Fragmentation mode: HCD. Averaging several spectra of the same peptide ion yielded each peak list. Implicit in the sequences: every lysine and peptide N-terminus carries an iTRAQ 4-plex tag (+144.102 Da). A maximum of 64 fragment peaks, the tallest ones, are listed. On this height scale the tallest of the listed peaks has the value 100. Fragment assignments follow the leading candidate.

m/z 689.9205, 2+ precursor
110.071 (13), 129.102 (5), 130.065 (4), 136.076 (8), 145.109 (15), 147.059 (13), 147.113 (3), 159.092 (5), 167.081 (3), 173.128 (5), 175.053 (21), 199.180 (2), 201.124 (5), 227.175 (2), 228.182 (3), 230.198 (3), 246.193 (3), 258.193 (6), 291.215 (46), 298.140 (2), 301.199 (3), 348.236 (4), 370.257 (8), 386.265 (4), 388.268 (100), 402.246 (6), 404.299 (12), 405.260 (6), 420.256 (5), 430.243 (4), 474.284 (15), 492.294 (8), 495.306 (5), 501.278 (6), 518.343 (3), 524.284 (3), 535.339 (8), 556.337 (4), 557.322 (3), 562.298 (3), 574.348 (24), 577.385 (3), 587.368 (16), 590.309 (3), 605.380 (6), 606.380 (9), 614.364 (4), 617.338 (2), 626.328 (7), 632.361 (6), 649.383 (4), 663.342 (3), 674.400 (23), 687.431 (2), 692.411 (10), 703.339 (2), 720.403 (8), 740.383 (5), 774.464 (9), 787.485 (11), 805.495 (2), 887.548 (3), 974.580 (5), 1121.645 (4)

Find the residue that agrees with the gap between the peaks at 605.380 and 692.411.
Measured gap 87.031 versus residue mass 87.032: a match to serine (S).

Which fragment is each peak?
m/z 291.215: y1 +K
m/z 388.268: y2 +P
m/z 574.348: y3 +W
m/z 687.431: y4 +I
m/z 774.464: y5 +S
m/z 887.548: y6 +L
m/z 974.580: y7 +S
m/z 1121.645: y8 +F
m/z 258.193: b1 +I
m/z 405.260: b2 +F
m/z 492.294: b3 +S
m/z 605.380: b4 +L
m/z 692.411: b5 +S
m/z 805.495: b6 +I
m/z 370.257: y2-H2O
m/z 556.337: y3-H2O
m/z 557.322: y3-NH3
m/z 474.284: b3-H2O
m/z 587.368: b4-H2O
m/z 674.400: b5-H2O
m/z 787.485: b6-H2O
m/z 230.198: a1
m/z 577.385: a4
m/z 173.128: internal-SL-CO
m/z 201.124: internal-SL
m/z 159.092: imm(W)
m/z 145.109: intact tag

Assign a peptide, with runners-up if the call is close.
{"IFSLSIWPK": "almost certain"}

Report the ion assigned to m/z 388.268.
Peak m/z 388.268 -> y2: the last 2 residues (PK), charge 1+.